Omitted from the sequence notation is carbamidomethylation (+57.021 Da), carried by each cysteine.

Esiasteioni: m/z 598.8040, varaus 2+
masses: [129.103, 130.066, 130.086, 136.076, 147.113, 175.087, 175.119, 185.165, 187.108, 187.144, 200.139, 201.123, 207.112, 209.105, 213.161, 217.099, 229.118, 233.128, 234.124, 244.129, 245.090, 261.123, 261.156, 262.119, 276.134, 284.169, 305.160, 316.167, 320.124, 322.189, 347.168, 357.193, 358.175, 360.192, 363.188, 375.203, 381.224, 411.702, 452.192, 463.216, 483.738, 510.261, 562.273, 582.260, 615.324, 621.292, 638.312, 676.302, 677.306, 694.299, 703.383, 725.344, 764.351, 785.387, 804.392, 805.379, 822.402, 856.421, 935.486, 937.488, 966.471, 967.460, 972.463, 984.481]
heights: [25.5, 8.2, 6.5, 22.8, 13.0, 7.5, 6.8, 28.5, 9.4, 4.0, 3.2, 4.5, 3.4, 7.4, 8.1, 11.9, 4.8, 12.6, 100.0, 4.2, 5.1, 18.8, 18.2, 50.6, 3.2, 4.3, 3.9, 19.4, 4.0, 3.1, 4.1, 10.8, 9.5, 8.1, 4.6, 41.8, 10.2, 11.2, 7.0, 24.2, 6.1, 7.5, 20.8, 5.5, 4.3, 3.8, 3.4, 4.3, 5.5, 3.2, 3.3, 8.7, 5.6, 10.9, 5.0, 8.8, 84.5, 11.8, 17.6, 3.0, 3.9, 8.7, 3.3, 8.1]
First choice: NFLPYVSDNK
Posterior probability: 99%
PTMs: none
Error: +5.1 ppm
Explained intensity: 64%
Cleavages seen: 6 of 9
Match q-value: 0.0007
Measured neutral mass: 1195.593 Da
What each peak is: 147.113: y1, 261.156: y2, 463.216: y4, 725.344: y6, 822.402: y7, 411.702: y7++, 935.486: y8, 262.119: b2, 375.203: b3, 129.103: y1-H2O, 130.086: y1-NH3, 244.129: y2-NH3, 805.379: y7-NH3, 245.090: b2-NH3, 357.193: b3-H2O, 358.175: b3-NH3, 804.392: b7-NH3, 234.124: a2, 187.108: int(VS), 233.128: int(PY-CO), 261.123: int(PY), 360.192: int(PYV), 136.076: immonium Y

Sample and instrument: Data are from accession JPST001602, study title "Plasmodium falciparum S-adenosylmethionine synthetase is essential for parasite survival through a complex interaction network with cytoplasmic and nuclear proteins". Conditions of this sample: organism: Plasmodium falciparum; strain: NF54; extract: streptavidin pull-down of biotinylated proteins; method: nanoLC-MS/MS Orbitrap Exploris 480 DDA positive mode. Proteolysis was carried out with trypsin. Fragmentation was carried out by HCD.